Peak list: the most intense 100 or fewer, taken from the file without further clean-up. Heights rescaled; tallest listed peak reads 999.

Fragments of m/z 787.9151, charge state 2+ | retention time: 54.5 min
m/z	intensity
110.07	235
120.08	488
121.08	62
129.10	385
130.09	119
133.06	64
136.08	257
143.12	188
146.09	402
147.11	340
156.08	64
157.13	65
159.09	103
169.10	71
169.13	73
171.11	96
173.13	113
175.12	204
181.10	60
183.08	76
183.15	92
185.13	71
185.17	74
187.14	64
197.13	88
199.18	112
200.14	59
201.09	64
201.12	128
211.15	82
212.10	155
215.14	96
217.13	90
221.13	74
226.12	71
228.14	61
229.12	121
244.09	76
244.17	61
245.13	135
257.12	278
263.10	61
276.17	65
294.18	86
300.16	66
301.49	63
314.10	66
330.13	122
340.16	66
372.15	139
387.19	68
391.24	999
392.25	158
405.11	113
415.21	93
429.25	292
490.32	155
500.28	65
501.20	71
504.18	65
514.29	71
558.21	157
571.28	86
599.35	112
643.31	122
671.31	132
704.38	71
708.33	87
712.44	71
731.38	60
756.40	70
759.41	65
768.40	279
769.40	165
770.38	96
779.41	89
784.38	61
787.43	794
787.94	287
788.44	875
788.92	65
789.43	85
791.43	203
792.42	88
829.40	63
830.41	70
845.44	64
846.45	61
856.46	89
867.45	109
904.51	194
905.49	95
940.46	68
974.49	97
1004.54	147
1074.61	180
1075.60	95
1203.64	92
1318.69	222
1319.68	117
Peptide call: (cam)-AQDEGLLSDVVPFK, likely, 75%
Observed mass: 1573.816 Da
Matched peaks:
120.08 → imm. F
121.08 → imm. F isotope
129.10 → y1-H2O
130.09 → y1-NH3
147.11 → y1
257.12 → b2
276.17 → y2-H2O
294.18 → y2
372.15 → b3
391.24 → y3
501.20 → b4
558.21 → b5
643.31 → a6
671.31 → b6
784.38 → b7
791.43 → y7
904.51 → y8
1074.61 → y10
1203.64 → y11
1318.69 → y12

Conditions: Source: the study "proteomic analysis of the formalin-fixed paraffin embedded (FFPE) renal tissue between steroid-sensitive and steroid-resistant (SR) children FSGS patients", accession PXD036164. Source organism: Homo sapiens. The protease here was trypsin. The spectra come from Q Exactive HF, and fragmentation was by HCD.